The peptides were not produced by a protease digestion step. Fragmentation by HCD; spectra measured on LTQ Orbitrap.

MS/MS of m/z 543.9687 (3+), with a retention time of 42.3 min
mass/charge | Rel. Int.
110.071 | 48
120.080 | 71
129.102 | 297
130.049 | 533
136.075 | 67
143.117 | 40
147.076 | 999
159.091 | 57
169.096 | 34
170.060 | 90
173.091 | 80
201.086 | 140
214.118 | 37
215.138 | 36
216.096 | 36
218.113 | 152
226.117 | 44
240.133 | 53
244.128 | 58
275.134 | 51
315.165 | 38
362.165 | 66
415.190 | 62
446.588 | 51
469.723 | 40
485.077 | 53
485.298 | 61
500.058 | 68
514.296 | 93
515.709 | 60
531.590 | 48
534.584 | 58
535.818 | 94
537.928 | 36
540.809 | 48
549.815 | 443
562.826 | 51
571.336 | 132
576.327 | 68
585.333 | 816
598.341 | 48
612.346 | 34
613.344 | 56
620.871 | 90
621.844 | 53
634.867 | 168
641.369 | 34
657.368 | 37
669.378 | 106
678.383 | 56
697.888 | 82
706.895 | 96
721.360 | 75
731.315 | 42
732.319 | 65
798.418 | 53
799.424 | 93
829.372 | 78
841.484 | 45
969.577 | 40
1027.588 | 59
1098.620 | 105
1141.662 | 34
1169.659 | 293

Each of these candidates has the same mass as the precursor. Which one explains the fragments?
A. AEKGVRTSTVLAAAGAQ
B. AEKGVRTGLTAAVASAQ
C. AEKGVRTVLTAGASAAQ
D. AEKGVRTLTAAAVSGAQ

(D)
Matched b and y ions by option: 7 for A, 5 for B, 6 for C and 15 for D.

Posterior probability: 0.99
Assigned peaks: 147.076 [y1], 585.333 [b12(2+)], 130.049 [y1-NH3], 549.815 [b11(2+)], 1169.659 [b12], 634.867 [b13(2+)], 218.113 [y2], 201.086 [b2], 669.378 [b14-H2O(2+)], 1098.620 [b11], 706.895 [b15(2+)], 514.296 [b10(2+)], 697.888 [b15-H2O(2+)], 173.091 [a2], 576.327 [b12-H2O(2+)], 362.165 [y4], 1027.588 [b10], 244.128 [int TAA], 678.383 [b14(2+)], 275.134 [y3], 540.809 [b11-H2O(2+)], 226.117 [int TAA-H2O], 315.165 [int EKG], 214.118 [int AAA], 216.096 [int SGA], 215.138 [int TL], 641.369 [b6], 1141.662 [a12]